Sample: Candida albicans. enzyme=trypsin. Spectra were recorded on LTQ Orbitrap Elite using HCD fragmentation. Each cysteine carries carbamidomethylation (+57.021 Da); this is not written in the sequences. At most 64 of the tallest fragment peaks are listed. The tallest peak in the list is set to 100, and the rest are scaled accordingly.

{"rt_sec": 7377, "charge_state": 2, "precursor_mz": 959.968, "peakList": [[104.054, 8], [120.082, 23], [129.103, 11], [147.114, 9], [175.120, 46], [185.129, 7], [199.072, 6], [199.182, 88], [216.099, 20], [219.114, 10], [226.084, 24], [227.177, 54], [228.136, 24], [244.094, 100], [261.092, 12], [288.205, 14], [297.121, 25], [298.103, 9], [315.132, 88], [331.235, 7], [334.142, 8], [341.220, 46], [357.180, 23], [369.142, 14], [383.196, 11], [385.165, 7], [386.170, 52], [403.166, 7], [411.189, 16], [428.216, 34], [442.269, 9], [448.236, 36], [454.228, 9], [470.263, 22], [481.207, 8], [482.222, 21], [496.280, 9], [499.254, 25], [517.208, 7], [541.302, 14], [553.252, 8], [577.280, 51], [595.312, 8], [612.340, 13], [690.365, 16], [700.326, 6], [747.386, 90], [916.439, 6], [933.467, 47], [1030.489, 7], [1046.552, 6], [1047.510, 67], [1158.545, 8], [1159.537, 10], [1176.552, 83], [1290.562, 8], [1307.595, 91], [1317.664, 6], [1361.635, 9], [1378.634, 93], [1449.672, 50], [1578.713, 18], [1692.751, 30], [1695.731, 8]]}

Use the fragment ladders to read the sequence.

The precursor has m/z 959.968 and charge 2+, which gives a neutral mass of 1917.921 Da.

y-ion ladder, read starting at the C-terminus, from H2O plus a proton (19.018):
y1 175.120: +156.102 = R
y2 288.205: +113.085 = L/I
y3 448.236: +160.031 = C(+57.02)
y4 577.280: +129.044 = E
y5 690.365: +113.085 = L/I
y6 747.386: +57.021 = G
y7 933.467: +186.081 = W
y8 1047.510: +114.043 = N
y9 1176.552: +129.042 = E
y10 1307.595: +131.043 = M
y11 1378.634: +71.039 = A
y12 1449.672: +71.038 = A
y13 1578.713: +129.041 = E
y14 1692.751: +114.038 = N
Final y -> MH+: 226.18 = possibly L/I + L/I

For the b series, read from the N-terminus and start from a proton (1.007):
b2 227.177: +226.170 = possibly L/I + L/I
b3 341.220: +114.043 = N
b4 470.263: +129.043 = E
b5 541.302: +71.039 = A
b6 612.340: +71.038 = A

Partial sequence: [226.170 Da]NEAAMENWGLECLR. Leu and Ile weigh the same, so both are written L.

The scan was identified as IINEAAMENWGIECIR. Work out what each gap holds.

- II: calculated 226.168, observed 226.170
The whole peptide comes to 1917.908 Da, against 1917.921 measured.

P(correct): 0.99
Peak identities: Imm-M at 104.05 | y1 at 175.12 | a2 at 199.18 | int NE-CO at 216.10 | int NE-H2O at 226.08 | b2 at 227.18 | int IN at 228.14 | int NE at 244.09 | int ME at 261.09 | y2 at 288.21 | int NEA-H2O at 297.12 | int NEA at 315.13 | b3 at 341.22 | int INE at 357.18 | int NEAA at 386.17 | int IEC at 403.17 | int INEA at 428.22 | a4 at 442.27 | y3 at 448.24 | b4 at 470.26 | b5 at 541.30 | y4 at 577.28 | b6-NH3 at 595.31 | b6 at 612.34 | y5 at 690.37 | y6 at 747.39 | y7-NH3 at 916.44 | y7 at 933.47 | y8-NH3 at 1030.49 | y8 at 1047.51 | y9-H2O at 1158.55 | y9-NH3 at 1159.54 | y9 at 1176.55 | y10-NH3 at 1290.56 | y10 at 1307.60 | y11 at 1378.63 | y12 at 1449.67 | y13 at 1578.71 | y14 at 1692.75